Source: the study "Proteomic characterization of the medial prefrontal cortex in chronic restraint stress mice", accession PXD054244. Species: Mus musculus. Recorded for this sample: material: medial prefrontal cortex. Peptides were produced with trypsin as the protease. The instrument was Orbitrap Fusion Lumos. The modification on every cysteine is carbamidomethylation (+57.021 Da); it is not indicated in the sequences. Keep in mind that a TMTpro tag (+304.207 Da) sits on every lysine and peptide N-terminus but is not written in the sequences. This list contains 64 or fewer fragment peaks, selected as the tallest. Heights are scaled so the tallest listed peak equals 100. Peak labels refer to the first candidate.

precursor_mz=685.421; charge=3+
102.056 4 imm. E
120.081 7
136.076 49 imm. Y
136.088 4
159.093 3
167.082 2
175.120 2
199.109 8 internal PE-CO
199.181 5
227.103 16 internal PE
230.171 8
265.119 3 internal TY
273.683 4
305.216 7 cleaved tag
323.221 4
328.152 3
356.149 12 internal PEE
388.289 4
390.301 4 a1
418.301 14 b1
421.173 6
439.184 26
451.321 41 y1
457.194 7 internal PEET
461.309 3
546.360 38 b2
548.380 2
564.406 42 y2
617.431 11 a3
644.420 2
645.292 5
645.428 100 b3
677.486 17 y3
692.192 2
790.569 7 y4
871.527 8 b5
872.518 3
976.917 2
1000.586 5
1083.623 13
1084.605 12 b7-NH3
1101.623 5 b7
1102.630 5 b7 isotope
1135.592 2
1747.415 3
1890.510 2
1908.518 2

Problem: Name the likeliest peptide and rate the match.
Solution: IQVPEETYLILK
Confidence: 0.99
Alternatives: nothing close